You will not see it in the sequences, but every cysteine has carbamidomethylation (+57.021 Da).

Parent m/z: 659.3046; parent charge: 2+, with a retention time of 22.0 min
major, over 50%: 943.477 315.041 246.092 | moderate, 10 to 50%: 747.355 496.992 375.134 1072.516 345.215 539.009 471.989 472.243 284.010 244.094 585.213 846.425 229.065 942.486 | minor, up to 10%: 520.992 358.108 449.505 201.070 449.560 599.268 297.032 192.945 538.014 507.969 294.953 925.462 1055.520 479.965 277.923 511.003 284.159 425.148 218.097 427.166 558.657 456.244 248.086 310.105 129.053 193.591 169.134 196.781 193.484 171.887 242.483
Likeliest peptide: MNEPVSGQ(deam)EPTK (90%)
Monoisotopic mass: 1316.5918 Da; Mass error: +2.1 ppm; Explained intensity: 55%; Bonds covered: 5 of 11; Protein match: Homeobox protein Hox-D10 (HOXD10, P28358); Taxon: Homo sapiens; Neutral mass: 1316.595 Da; Order not fixed by the main ion series: M1-N2, S6-E9, P10-K12
Peak identities: a2 218.097 | b2-NH3 229.065 | internal-NE 244.094 | b2 246.092 | y3 345.215 | b3-NH3 358.108 | b3 375.134 | y4-H2O 456.244 | y9++ 472.243 | internal-PVSGQ(deam)E 599.268 | y7 747.355 | y8 846.425 | y9-H2O 925.462 | y9 943.477 | y10 1072.516

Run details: The sample was obtained from Homo sapiens. Proteins were digested with trypsin. How were the ions fragmented? By HCD.